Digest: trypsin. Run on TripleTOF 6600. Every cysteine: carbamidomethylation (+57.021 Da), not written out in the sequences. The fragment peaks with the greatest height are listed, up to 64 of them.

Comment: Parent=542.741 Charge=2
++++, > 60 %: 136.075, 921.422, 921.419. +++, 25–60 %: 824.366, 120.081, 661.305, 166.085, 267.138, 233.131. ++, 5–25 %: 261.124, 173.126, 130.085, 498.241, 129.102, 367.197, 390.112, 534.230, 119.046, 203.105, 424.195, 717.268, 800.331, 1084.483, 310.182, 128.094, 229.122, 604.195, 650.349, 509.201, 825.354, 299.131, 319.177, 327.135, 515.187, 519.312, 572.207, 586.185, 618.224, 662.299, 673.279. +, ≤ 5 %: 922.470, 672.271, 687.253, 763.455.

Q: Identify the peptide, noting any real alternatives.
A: YPYYMGYK
Posterior probability: 0.99

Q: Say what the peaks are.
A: y1-H2O = 129.102 | y1-NH3 = 130.085 | Y immonium = 136.075 | a2 = 233.131 | b2 = 261.124 | y2 = 310.182 | internal YY = 327.135 | y3 = 367.197 | b3 = 424.195 | y4 = 498.241 | prec-NH3++ = 534.230 | y5 = 661.305 | y5 M+1 = 662.299 | y6 = 824.366 | y7 = 921.419 | prec = 1084.483

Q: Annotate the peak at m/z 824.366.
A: Identity of m/z 824.366: y6 - the last 6 residues (YYMGYK), charge 1+.